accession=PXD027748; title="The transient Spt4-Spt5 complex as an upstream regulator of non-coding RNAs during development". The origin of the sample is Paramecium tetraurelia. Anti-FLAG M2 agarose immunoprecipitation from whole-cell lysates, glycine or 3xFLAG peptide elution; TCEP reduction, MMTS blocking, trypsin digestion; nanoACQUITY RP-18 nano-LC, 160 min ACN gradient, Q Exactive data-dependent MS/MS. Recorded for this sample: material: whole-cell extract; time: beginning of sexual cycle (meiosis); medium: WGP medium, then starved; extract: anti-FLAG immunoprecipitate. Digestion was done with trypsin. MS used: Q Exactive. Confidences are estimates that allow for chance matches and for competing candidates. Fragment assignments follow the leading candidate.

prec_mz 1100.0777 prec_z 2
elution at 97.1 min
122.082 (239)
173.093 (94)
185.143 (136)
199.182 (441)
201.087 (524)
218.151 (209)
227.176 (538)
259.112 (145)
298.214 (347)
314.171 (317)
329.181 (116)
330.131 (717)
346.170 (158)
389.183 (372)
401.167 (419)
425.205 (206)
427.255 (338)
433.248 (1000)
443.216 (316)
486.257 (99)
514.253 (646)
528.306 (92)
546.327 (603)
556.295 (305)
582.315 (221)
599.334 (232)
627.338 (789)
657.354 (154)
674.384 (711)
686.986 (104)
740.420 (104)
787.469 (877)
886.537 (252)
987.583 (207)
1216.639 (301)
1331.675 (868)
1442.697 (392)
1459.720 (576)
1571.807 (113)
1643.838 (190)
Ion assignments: 173.093 (AE-CO internal) | 199.182 (a(2)) | 201.087 (AE internal) | 218.151 (y(2)) | 227.176 (b(2)) | 298.214 (b(3)) | 314.171 (IAE internal) | 329.181 (y(3)-NH3) | 330.131 (AEE internal) | 401.167 (AEEA internal) | 427.255 (b(4)) | 433.248 (y(4)) | 443.216 (IAEE internal) | 528.306 (y(5)-H2O) | 546.327 (y(5)) | 556.295 (b(5)) | 627.338 (b(6)) | 657.354 (y(6)-NH3) | 674.384 (y(6)) | 740.420 (b(7)) | 787.469 (y(7)) | 886.537 (y(8)) | 987.583 (y(9)) | 1216.639 (y(11)) | 1331.675 (y(12)) | 1442.697 (y(13)-NH3) | 1459.720 (y(13)) | 1643.838 (y(15))
Assignment: LIAEEALQDDNTVIQLSQAK
Posterior probability: 99%
Close rivals: n/a
Error: -1.0 ppm | Bonds covered: 15 of 19 | Precursor neutral mass: 2198.141 Da